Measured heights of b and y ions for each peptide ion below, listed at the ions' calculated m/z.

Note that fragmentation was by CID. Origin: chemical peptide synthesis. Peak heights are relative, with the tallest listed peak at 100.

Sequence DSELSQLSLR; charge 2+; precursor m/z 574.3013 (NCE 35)
175.119 7 [y1];
203.066 4 [b2];
288.203 41 [y2];
332.109 26 [b3];
375.235 68 [y3];
408.751 3 [y7++];
445.193 41 [b4];
473.272 17 [y8++];
488.319 37 [y4];
516.788 4 [y9++];
532.225 15 [b5];
616.378 29 [y5];
660.284 14 [b6];
703.410 100 [y6];
773.368 40 [b7];
816.494 34 [y7];
860.400 29 [b8];
945.536 7 [y8];
973.484 7 [b9]

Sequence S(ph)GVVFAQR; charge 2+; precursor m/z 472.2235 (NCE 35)
175.119 5 [y1];
303.178 3 [y2];
324.096 60 [b3];
374.215 15 [y3];
423.164 100 [b4];
521.283 36 [y4];
570.232 9 [b5];
620.352 71 [y5];
641.269 2 [b6];
769.328 3 [b7]

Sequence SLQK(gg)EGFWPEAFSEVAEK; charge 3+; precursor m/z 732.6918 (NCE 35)
276.155 2 [y2];
329.182 2 [b3];
347.193 4 [y3];
405.206 1 [y7++];
440.724 1 [y8++];
446.261 5 [y4];
452.730 5 [b7++];
505.245 2 [y9++];
545.769 15 [b8++];
553.772 100 [y10++];
571.320 5 [b4];
575.304 7 [y5];
594.296 8 [b9++];
646.812 50 [y11++];
658.817 10 [b10++];
662.336 19 [y6];
694.336 22 [b11++];
700.362 15 [b5];
720.346 9 [y12++];
748.856 3 [y13++];
757.384 3 [b6];
767.870 5 [b12++];
809.404 25 [y7];
811.386 5 [b13++];
813.378 11 [y14++];
875.907 17 [b14++];
880.441 24 [y8];
904.452 19 [b7];
925.441 4 [b15++];
934.447 30 [y15++];
960.960 7 [b16++];
998.476 37 [y16++];
1009.484 8 [y9];
1025.481 5 [b17++];
1090.532 42 [b8];
1106.536 38 [y10];
1292.616 2 [y11]

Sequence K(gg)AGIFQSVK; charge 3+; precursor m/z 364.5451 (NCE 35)
147.113 6 [y1];
157.595 2 [b2++];
167.110 2 [y3++];
186.106 1 [b3++];
231.140 6 [y4++];
246.181 4 [y2];
304.674 65 [y5++];
314.182 19 [b2];
316.182 23 [b5++];
333.213 100 [y3];
371.204 37 [b3];
380.211 39 [b6++];
389.727 13 [y7++];
423.727 5 [b7++];
425.245 4 [y8++];
461.272 38 [y4];
473.261 6 [b8++];
484.288 38 [b4];
608.340 51 [y5];
631.356 6 [b5]

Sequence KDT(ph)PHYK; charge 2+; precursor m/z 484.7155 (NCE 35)
147.113 3 [y1];
244.129 29 [b2];
261.602 1 [b4++];
272.648 2 [y4++];
310.176 22 [y2];
330.131 2 [b5++];
363.155 3 [y5++];
411.663 12 [b6++];
420.668 6 [y6++];
425.143 41 [b3];
447.235 6 [y3];
522.196 1 [b4];
544.288 100 [y4];
659.255 14 [b5];
725.302 24 [y5];
822.318 12 [b6];
840.329 20 [y6]

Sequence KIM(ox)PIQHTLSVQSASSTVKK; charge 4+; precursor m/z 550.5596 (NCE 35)
275.208 5 [y2];
281.682 3 [y5++];
300.183 2 [b5++];
325.198 16 [y6++];
360.716 11 [y7++];
364.212 2 [b6++];
374.276 5 [y3];
389.222 6 [b3];
404.232 14 [y8++];
422.241 3 [b11+++];
432.742 17 [b7++];
445.921 2 [y13+++];
464.927 5 [b12+++];
468.261 8 [y9++];
475.324 17 [y4];
483.266 20 [b8++];
486.274 6 [b4];
491.607 16 [y14+++];
493.938 12 [b13+++];
517.617 3 [b14+++];
517.796 11 [y10++];
539.807 17 [b9++];
561.312 9 [y11++];
562.356 27 [y5];
571.988 3 [y16+++];
583.324 38 [b10++];
599.359 11 [b5];
604.339 20 [y17+++];
609.321 8 [b17+++];
617.854 38 [y12++];
632.858 55 [b11++];
642.344 6 [b18+++];
649.388 100 [y6];
653.351 8 [y18+++];
668.378 45 [y13++];
685.042 19 [b19+++];
691.045 67 [y19+++];
696.887 45 [b12++];
720.425 39 [y7];
727.417 20 [b6];
736.907 34 [y14++];
740.403 28 [b13++];
775.922 14 [b14++];
800.936 6 [y15++];
807.457 55 [y8];
819.438 5 [b15++];
857.478 3 [y16++];
906.005 30 [y17++];
913.477 2 [b17++];
935.516 5 [y9];
963.012 6 [b18++]